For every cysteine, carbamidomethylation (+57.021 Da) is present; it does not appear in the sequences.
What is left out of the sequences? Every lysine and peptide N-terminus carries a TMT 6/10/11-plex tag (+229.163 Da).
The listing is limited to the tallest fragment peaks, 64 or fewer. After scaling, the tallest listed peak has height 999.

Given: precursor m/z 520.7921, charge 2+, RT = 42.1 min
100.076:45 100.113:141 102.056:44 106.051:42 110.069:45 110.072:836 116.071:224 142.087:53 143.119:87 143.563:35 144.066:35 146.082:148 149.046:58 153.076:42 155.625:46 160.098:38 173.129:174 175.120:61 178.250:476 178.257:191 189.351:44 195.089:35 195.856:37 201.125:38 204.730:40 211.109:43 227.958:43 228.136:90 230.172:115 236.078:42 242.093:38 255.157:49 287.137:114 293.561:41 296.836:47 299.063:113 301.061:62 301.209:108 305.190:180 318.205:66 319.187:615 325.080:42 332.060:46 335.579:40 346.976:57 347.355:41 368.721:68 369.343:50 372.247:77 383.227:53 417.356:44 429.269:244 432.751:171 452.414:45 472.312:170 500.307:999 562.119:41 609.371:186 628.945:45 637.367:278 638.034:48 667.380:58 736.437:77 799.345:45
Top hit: AAGAHVQAS - 99%
Mods: only the fixed ones
Chemical formula: C41[13C]4H74N13[15N]O14
Precursor mass error: +8.0 ppm
Matched intensity: 54%
Cleavages seen: 8 of 8
Observed mass: 1039.570 Da
Cleavage: one end was not made by the enzyme
Identified fragments:
ion	m/z
y1	106.051
H immonium	110.072
int(VQ)	228.136
cleaved tag	230.172
y3-H2O	287.137
b1	301.209
b5 2+	319.187
b6 2+	368.721
b2	372.247
b3	429.269
b7 2+	432.751
a4	472.312
b4	500.307
a5	609.371
b5	637.367
b6	736.437

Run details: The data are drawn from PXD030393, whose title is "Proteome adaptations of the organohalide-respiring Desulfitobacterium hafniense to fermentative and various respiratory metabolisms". The sample derives from Desulfitobacterium hafniense DCB-2. Recorded for this sample: strain: DCB-2; material: cells; extract: OFF-Gel peptide fraction; fraction: 09. The protease used was trypsin. Instrument: Orbitrap Fusion Lumos (fragmentation by HCD).